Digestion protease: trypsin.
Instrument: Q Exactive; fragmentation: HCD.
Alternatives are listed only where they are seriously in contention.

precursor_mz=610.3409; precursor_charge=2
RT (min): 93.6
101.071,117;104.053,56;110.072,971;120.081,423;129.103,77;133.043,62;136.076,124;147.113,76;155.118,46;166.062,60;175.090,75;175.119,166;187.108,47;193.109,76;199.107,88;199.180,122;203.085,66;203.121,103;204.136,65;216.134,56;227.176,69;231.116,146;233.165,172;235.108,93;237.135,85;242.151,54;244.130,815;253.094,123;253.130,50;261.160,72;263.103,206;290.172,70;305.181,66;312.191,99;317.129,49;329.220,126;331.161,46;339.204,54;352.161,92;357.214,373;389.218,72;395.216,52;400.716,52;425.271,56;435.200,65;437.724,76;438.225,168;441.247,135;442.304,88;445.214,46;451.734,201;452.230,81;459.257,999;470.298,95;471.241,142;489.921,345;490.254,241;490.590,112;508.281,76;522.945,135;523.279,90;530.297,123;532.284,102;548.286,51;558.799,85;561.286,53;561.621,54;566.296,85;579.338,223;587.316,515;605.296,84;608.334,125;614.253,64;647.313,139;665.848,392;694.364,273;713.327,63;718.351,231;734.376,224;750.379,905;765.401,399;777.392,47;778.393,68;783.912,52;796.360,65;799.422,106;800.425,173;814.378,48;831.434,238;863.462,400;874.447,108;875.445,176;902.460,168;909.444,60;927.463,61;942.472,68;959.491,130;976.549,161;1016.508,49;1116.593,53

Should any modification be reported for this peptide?
Negative.

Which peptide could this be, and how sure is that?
{"SGVLLYGAPGTGK": "fairly confident"}

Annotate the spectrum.
mz,ion
129.103,y1-H2O
136.076,immonium Y
147.113,y1
187.108,y2-NH3
204.136,y2
216.134,a3
244.130,b3
305.181,y3
329.220,a4
339.204,b4-H2O
357.214,b4
441.247,y5-H2O
442.304,a5
459.257,y5
470.298,b5
530.297,y6
587.316,y7
750.379,y8
863.462,y9
976.549,y10

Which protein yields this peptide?
Peroxisomal ATPase PEX1 (pex1, D2CK11, Danio rerio), residues 831 to 843; number of other genes with the same peptide: 1.